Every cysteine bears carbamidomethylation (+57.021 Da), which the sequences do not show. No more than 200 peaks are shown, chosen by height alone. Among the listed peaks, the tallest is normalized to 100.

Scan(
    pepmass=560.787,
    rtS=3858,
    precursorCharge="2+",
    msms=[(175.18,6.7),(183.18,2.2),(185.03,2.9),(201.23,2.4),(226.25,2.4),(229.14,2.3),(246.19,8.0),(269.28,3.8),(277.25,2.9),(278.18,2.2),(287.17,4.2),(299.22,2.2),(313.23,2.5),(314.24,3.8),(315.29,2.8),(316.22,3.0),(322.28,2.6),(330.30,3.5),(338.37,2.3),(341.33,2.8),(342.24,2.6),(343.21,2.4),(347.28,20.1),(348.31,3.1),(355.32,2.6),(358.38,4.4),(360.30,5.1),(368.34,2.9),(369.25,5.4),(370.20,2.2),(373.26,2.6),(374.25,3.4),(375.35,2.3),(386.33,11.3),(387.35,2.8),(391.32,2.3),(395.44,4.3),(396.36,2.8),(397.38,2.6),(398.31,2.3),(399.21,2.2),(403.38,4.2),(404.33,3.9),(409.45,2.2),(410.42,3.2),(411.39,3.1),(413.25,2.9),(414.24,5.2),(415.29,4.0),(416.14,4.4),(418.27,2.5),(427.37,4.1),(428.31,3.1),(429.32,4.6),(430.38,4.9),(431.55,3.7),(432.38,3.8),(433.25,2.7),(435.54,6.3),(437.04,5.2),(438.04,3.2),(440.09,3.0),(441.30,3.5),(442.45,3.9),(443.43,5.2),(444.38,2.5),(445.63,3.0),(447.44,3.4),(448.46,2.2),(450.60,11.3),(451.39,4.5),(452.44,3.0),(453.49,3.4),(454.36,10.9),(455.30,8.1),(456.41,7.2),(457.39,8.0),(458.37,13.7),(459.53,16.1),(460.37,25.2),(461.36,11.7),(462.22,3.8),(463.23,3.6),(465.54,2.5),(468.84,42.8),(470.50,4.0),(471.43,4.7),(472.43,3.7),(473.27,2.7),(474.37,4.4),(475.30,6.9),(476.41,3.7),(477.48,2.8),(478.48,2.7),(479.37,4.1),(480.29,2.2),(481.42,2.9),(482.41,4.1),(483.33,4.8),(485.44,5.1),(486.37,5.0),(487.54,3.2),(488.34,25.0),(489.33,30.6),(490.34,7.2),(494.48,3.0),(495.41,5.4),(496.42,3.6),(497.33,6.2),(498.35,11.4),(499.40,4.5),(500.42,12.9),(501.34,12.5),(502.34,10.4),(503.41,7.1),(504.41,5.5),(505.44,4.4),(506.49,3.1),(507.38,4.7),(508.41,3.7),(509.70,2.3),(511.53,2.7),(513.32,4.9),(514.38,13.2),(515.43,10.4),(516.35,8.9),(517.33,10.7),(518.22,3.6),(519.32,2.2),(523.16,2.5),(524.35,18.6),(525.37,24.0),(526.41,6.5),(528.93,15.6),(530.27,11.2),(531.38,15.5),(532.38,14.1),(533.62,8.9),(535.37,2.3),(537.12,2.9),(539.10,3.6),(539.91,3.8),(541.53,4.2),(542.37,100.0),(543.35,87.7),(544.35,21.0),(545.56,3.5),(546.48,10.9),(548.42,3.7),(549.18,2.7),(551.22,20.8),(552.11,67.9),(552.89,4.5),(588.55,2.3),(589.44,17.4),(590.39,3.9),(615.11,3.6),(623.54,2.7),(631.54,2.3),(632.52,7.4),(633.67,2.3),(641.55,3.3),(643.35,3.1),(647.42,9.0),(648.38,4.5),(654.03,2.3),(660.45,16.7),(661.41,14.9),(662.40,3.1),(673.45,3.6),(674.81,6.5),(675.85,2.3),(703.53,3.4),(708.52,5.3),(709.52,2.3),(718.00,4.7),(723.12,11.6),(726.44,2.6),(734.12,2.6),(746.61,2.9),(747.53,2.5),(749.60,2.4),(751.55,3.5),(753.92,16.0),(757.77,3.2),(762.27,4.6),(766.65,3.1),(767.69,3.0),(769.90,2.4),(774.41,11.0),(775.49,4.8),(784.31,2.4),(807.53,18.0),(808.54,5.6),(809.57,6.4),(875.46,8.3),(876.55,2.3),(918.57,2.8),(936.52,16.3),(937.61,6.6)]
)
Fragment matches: 175.18 [y1 +R], 246.19 [y2 +A], 347.28 [y3 +T], 460.37 [y4 +L], 589.44 [y5 +E], 660.45 [y6 +A], 807.53 [y7 +M(ox)], 936.52 [y8 +E], 468.84 [y8²⁺], 525.37 [y9²⁺ +L], 314.24 [b3 +ALE], 774.41 [b7], 875.46 [b8 +T], 514.38 [b5-H2O], 552.11 [parent-H2O²⁺], 590.39 [y5 M+1], 775.49 [b7 M+1], 808.54 [y7 M+1], 876.55 [b8 M+1], 937.61 [y8 M+1]
Match: ALEM(ox)AELTAR
Conf.: very high, 99%
Close rivals: none in contention
Modified residues: oxidation on M4
Formula: C46H81N13O17S
Monoisotopic mass: 1119.5594 Da
Explained intensity: 22%
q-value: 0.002
Source protein: Moesin (MSN, P26038)
Observed mass: 1119.559 Da

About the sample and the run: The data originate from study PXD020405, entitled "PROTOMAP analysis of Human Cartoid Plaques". The biological material was derived from Homo sapiens. Sample conditions: material: carotid atherosclerotic plaque tissue; clinical group: carotid atherosclerosis; method: SDS-PAGE in-gel tryptic digest, label-free LC-MS/MS; fraction: gel band 7. The enzyme used for digestion was trypsin. These are CID spectra. Low-resolution MS/MS; allow 0.5 m/z on fragment masses.